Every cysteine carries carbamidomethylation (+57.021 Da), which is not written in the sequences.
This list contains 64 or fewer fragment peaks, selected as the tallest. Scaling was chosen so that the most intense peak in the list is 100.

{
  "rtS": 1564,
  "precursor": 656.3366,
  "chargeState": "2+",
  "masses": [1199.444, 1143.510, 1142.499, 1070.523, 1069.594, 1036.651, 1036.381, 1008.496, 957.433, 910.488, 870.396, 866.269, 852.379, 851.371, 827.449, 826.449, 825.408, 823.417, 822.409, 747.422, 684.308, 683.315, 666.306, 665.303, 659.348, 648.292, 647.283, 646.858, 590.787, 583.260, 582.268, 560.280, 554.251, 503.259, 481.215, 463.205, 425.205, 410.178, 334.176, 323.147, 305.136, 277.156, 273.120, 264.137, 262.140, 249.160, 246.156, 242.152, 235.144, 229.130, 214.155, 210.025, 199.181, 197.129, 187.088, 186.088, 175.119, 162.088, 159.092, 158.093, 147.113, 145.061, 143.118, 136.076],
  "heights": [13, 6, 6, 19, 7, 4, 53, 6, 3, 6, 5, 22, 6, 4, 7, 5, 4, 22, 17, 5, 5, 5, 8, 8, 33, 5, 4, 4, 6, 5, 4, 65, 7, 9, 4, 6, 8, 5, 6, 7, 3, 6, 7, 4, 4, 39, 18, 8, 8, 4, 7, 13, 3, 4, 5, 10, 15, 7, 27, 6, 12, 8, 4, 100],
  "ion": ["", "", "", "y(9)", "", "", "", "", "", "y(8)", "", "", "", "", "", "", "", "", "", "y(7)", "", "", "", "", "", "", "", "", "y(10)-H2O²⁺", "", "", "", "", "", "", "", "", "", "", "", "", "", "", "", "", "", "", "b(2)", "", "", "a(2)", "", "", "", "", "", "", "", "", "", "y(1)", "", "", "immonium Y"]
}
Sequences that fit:
1) IQCYDTLTGIK (0.90)
Modified residues: only the fixed ones
Backbone bonds with an ion: 4 of 10
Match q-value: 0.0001
Precursor neutral mass: 1310.659 Da
Probably mixed in: NAHSATTWSGQYVGGAEAR, charge 3, m/z 654.97; its peaks: y(1) = 175.119, b(2) = 186.088, y(2) = 246.156, b(3) = 323.147, b(4) = 410.178, b(5) = 481.215, y(5) = 503.259, y(6) = 560.280, b(6) = 582.268, y(7) = 659.348, b(7) = 683.315, y(8) = 822.409

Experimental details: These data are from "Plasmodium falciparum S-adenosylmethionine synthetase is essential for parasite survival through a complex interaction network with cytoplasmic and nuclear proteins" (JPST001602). Recorded for this sample: organism: Plasmodium falciparum; strain: NF54; extract: streptavidin pull-down of biotinylated proteins; method: nanoLC-MS/MS Orbitrap Exploris 480 DDA positive mode. enzyme=trypsin. The spectra were recorded with HCD fragmentation.